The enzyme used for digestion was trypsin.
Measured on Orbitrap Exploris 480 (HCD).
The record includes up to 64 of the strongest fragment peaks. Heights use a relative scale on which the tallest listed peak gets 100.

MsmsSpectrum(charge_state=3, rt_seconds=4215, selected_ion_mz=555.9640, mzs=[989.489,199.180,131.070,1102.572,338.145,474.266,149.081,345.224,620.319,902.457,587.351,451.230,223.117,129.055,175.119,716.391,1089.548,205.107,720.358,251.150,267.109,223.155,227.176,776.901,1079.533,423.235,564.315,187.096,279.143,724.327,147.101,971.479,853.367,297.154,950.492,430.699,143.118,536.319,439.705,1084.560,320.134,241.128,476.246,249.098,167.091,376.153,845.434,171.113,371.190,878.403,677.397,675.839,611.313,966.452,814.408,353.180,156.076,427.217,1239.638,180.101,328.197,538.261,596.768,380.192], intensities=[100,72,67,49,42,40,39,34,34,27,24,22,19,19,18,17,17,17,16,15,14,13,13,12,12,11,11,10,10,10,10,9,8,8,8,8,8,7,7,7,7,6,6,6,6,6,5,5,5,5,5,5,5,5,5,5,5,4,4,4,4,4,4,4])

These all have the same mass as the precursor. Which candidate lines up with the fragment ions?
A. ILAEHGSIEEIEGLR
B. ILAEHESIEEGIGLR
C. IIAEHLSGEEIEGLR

C, which is IIAEHLSGEEIEGLR. The b and y ion matches total 15 for A, 9 for B and 18 for C.

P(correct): 0.99
Annotation: 989.49 is y9, 199.18 is a2, 1102.57 is y10, 338.15 is int. AEH, 474.27 is y4, 345.22 is y3, 620.32 is y11 2+, 902.46 is y8, 587.35 is y5, 451.23 is int. IAEH, 175.12 is y1, 716.39 is y6, 720.36 is y13 2+, 251.15 is int. HL, 267.11 is int. EH, 223.16 is int. HL-CO, 227.18 is b2, 776.90 is y14 2+, 1079.53 is b10, 564.32 is b5, 971.48 is y9-H2O, 950.49 is b9, 143.12 is int. GL-CO, 536.32 is a5, 1084.56 is y10-H2O, 320.13 is int. AEH-H2O, 249.10 is int. EH-H2O, 845.43 is y7, 171.11 is int. GL, 677.40 is b6, 675.84 is y12-H2O 2+, 611.31 is y11-H2O 2+, 1239.64 is y11, 328.20 is y3-NH3, 380.19 is int. EHL